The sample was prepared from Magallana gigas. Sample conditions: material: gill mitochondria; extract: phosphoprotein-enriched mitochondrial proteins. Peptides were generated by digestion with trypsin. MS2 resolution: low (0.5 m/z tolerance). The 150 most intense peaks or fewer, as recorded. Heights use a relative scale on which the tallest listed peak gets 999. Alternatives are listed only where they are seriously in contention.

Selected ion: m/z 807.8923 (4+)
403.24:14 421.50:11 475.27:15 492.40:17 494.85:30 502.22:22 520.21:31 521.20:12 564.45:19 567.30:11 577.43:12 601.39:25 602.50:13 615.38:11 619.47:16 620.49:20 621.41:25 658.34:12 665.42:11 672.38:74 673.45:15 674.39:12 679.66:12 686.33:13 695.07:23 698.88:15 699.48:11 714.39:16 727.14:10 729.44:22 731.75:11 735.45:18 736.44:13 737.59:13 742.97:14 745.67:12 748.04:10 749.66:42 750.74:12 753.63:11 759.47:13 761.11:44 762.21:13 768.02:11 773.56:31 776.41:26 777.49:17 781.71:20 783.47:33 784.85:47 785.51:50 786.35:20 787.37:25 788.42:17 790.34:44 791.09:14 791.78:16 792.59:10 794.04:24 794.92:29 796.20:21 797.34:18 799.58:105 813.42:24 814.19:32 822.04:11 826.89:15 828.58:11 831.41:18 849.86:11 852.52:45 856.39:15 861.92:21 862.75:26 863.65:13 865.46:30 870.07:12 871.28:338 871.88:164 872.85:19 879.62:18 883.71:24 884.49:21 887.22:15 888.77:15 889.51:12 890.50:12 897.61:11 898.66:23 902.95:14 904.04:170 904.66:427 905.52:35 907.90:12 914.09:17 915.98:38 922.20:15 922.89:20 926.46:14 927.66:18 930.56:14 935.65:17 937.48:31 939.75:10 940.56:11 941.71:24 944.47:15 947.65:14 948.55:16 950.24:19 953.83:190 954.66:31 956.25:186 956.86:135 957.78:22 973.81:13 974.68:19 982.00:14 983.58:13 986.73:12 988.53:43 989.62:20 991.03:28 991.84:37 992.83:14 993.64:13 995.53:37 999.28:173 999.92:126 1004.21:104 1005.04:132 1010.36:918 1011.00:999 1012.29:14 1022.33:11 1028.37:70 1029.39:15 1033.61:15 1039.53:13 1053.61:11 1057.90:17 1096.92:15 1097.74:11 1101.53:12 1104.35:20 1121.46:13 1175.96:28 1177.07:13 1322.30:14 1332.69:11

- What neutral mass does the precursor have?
  Applying (m/z − 1.00728) × 4 yields 3227.540 Da.

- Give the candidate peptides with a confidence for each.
  TVGINTGHVGTSDFTLEEEDRSFAVAQGYK
Conf.: 95%

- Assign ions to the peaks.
    871.28 y_15^2
  953.83 y_26^3
  995.53 y_17^2
  1004.21 y_28-18^3
  1010.36 y_28^3

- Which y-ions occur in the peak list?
  y15, y17, y26 and y28.

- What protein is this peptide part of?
  Uncharacterized protein (A0A8W8MC12), residues 557 to 586 (not unique: other genes encoding it, 1).